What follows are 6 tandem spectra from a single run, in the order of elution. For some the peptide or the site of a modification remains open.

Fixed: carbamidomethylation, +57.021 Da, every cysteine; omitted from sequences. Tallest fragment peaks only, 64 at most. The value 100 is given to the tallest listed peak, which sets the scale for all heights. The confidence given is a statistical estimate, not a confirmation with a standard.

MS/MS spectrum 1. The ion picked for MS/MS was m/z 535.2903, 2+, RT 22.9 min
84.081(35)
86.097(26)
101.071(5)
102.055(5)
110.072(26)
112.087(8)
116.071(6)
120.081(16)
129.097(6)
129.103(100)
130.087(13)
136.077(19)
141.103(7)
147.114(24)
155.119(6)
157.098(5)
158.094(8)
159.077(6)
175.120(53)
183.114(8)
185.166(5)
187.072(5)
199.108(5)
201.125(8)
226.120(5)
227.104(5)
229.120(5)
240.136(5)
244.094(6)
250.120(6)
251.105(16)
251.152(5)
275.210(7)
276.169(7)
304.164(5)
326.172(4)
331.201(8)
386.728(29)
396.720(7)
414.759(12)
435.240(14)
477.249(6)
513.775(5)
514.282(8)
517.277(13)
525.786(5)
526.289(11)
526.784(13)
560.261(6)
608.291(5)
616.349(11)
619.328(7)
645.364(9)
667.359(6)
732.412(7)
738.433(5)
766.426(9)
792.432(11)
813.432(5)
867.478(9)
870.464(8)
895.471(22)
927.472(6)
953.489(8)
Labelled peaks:
- y1, 175.120
- y2, 304.164
- y4, 517.277
- y5, 616.349
- y6²⁺, 386.728
- b2, 183.114
- b6, 667.359
- b7, 766.426
- b8, 895.471
- y1-NH3, 158.094
- y7-H2O²⁺, 435.240
- y8-NH3, 927.472
- a2, 155.119
- a7, 738.433
- a8, 867.478
- parent-H2O²⁺, 526.289
- parent-NH3²⁺, 526.784
- imm(E), 102.055
- imm(R-NH3), 112.087
Candidates:
1. [Delta:H(2)C(2)]-VGDRVNVER | 0.75
Measured neutral mass: 1068.566 Da

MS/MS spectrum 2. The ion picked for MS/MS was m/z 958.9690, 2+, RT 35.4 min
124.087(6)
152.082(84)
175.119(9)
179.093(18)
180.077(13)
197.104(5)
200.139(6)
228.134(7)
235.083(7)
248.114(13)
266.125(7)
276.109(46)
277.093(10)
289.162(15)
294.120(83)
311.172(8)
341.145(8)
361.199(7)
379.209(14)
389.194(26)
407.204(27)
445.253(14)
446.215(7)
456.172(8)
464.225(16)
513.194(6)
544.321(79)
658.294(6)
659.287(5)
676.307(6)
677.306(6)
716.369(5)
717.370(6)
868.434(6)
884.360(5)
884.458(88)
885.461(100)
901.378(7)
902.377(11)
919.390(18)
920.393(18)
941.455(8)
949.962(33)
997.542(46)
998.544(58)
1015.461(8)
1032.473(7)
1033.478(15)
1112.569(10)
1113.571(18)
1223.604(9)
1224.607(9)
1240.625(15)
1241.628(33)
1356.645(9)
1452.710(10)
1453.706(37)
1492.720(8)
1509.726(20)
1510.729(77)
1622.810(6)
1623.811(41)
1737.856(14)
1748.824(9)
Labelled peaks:
- y1, 175.119
- y3, 289.162
- y5, 445.253
- y6, 544.321
- y8, 716.369
- y10, 884.458
- y11, 997.542
- y12, 1112.569
- y13, 1240.625
- y15, 1452.710
- y16, 1509.726
- y17, 1622.810
- b6, 677.306
- b8, 920.393
- b9, 1033.478
- y13-NH3, 1223.604
- b6-H2O, 659.287
- b8-H2O, 902.377
- b9-H2O, 1015.461
- parent-H2O²⁺, 949.962
- int. PDQ, 341.145
- int. PDQD, 456.172
- y10+i, 885.461
- y13-NH3+i, 1224.607
Candidates:
1. [Carbamyl]-HNIGPDQDIPAGDVGVGGR | 0.85
Molecular formula: C79H125N27O29 | Precursor mass error: +5.1 ppm | Explained intensity: 41% | Measured neutral mass: 1915.923 Da | Residues the ladder does not order: H1-N2, P5-D6, P10-A11, G12-D13, G15-V16

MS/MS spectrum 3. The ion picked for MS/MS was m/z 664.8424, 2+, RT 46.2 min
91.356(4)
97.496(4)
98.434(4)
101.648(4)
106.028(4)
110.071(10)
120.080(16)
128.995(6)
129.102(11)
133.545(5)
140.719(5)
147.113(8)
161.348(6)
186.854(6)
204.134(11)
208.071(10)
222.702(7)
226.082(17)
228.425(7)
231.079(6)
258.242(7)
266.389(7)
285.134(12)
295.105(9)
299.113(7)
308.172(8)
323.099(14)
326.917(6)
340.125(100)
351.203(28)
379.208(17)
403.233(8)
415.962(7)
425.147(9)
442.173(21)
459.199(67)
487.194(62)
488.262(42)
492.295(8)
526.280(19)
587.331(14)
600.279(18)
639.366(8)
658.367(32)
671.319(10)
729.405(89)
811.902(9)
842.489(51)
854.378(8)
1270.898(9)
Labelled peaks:
- y1, 147.113
- y2, 204.134
- y3, 351.203
- y4, 488.262
- y5, 587.331
- y6, 658.367
- y7, 729.405
- y8, 842.489
- b2, 226.082
- b3, 340.125
- b4, 487.194
- b5, 600.279
- b6, 671.319
- y1-H2O, 129.102
- b2-H2O, 208.071
- b3-NH3, 323.099
- a4, 459.199
- int. HF, 285.134
- int. AVH, 308.172
- int. AAVH, 379.208
- int. FLAA, 403.233
- imm(H), 110.071
- imm(F), 120.080
Candidates:
1. [Glu->pyro-Glu]-ENNFLAAVHFGK | 0.75
Measured neutral mass: 1327.670 Da

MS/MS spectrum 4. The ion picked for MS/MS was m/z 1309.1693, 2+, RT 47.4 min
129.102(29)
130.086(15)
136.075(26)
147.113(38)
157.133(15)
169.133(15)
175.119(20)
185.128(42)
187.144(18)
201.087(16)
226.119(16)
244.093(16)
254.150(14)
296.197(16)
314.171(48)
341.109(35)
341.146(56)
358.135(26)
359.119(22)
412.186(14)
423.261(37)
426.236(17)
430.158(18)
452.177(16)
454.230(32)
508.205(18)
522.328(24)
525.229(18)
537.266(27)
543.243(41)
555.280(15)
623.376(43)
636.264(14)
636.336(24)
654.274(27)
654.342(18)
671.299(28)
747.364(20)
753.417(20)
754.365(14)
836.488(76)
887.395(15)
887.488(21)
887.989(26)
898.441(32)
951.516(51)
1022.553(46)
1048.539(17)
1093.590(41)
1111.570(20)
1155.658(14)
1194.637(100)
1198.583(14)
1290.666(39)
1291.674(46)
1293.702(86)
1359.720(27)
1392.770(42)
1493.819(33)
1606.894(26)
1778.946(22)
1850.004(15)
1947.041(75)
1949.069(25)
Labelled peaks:
- y1, 147.113
- y3, 423.261
- y4, 522.328
- y5, 623.376
- y7, 836.488
- y8, 951.516
- y9, 1022.553
- y10, 1093.590
- y11, 1194.637
- y12, 1293.702
- y13, 1392.770
- y14, 1493.819
- y15, 1606.894
- y17, 1778.946
- y18, 1850.004
- y19, 1947.041
- b2, 185.128
- b3, 314.171
- b5, 543.243
- b6, 671.299
- y1-H2O, 129.102
- y1-NH3, 130.086
- b5-H2O, 525.229
- b6-NH3, 654.274
- a2, 157.133
- int. AE, 201.087
- int. QP, 226.119
- int. EN, 244.093
- int. END-H2O, 341.109
- int. DQP, 341.146
- int. NDQ, 358.135
- int. END, 359.119
- int. AEND, 430.158
- int. PAGDL, 454.230
- int. PAGDLT, 555.280
- imm(Y), 136.075
Candidates:
1. LAENDQPAGDLTVVTAADGK[Formyl]TVYLK | 0.90
Molecular formula: C114H185N29O41 | Precursor mass error: -1.6 ppm | Explained intensity: 69% | Source protein: Lipocalin-like domain-containing protein (CUB97_06975, A0A2M8M9W2) | Measured neutral mass: 2616.324 Da | Residues the ladder does not order: L1-A2, N4-D5, G9-D10, G19-K20, Y23-L24

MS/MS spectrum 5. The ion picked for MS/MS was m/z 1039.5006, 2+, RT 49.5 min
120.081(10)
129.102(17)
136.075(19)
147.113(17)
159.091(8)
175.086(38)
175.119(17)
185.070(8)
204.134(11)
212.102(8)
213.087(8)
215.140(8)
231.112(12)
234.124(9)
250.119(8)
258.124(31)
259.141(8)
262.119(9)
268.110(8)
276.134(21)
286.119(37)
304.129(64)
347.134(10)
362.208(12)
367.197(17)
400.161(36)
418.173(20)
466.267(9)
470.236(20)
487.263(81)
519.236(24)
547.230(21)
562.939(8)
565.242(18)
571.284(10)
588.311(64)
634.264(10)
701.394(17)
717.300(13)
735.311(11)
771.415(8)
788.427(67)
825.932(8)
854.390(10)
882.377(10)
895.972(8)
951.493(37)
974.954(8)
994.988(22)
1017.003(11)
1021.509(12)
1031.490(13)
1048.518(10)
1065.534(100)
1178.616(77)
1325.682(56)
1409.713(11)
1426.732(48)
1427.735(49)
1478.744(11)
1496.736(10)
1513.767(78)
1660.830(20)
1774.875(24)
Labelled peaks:
- y1, 175.119
- y4, 487.263
- y5, 588.311
- y6, 701.394
- y7, 788.427
- y8, 951.493
- y9, 1065.534
- y10, 1178.616
- y11, 1325.682
- y12, 1426.732
- y13, 1513.767
- y14, 1660.830
- y15, 1774.875
- b2, 304.129
- b3, 418.173
- b4, 565.242
- y2-NH3, 259.141
- y4-NH3, 470.236
- y5-NH3, 571.284
- y12-NH3, 1409.713
- y13-NH3, 1496.736
- b2-H2O, 286.119
- b3-H2O, 400.161
- b4-H2O, 547.230
- b5-H2O, 634.264
- b6-H2O, 735.311
- b7-H2O, 882.377
- a1, 175.086
- a2, 276.134
- int. PN, 212.102
- int. IT, 215.140
- int. NF-CO, 234.124
- int. NF, 262.119
- int. TFI, 362.208
- imm(F), 120.081
- imm(Y), 136.075
- imm(W), 159.091
- y12+i, 1427.735
Candidates:
1. W[Oxidation]TNFSTFINYSITPNTR | 0.75
Measured neutral mass: 2076.987 Da

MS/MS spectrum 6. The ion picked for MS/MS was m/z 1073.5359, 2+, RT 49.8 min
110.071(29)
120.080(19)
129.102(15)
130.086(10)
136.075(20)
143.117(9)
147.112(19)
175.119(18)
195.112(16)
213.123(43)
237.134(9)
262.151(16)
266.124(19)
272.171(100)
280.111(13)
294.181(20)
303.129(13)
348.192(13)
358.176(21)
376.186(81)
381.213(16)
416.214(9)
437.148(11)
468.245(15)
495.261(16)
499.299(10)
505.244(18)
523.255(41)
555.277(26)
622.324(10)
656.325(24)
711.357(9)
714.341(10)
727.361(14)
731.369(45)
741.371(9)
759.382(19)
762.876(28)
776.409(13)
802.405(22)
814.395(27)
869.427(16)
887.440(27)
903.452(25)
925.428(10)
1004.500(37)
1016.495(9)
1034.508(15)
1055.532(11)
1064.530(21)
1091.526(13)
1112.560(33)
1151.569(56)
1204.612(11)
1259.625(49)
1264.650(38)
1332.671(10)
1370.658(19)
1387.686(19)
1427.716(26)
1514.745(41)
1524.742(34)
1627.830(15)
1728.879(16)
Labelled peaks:
- y1, 147.112
- y2, 294.181
- y3, 381.213
- y4, 468.245
- y5, 555.277
- y6, 656.325
- y7, 727.361
- y8, 814.395
- y10, 1055.532
- y11, 1112.560
- y12, 1259.625
- y13, 1387.686
- y14, 1524.742
- y14²⁺, 762.876
- b2, 213.123
- b3, 376.186
- b4, 523.255
- b5, 622.324
- b6, 759.382
- b7, 887.440
- b8, 1034.508
- b9, 1091.526
- b10, 1204.612
- b11, 1332.671
- y1-H2O, 129.102
- y1-NH3, 130.086
- y9-NH3, 925.428
- y13-NH3, 1370.658
- b2-H2O, 195.112
- b3-H2O, 358.176
- b4-H2O, 505.244
- b6-H2O, 741.371
- b7-H2O, 869.427
- b8-H2O, 1016.495
- a3, 348.192
- a4, 495.261
- parent-H2O²⁺, 1064.530
- int. VH, 237.134
- int. HQ, 266.124
- imm(H), 110.071
- imm(F), 120.080
- imm(Y), 136.075
Candidates:
1. [Acetyl]-LGYFVHQFGLQSATSSSFK | 0.85
Molecular formula: C100H144N24O29 | Precursor mass error: +1.9 ppm | Explained intensity: 62% | Measured neutral mass: 2145.057 Da | Residues the ladder does not order: L1-G2

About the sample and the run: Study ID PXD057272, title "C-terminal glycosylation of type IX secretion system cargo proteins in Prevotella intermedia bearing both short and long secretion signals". The specimen is from Prevotella intermedia ATCC 25611 = DSM 20706. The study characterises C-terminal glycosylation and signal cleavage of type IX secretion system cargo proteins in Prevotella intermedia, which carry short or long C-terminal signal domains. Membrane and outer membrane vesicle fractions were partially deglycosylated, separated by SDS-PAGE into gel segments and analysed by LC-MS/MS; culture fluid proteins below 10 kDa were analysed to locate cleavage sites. Recorded for this sample: strain: ATCC 25611; medium: brain-heart infusion and tryptic soy broth with hemin, vitamin K and cysteine; time: 24 h growth. The digesting enzyme was trypsin. The mass spectrometer used for acquisition was Orbitrap Fusion Lumos.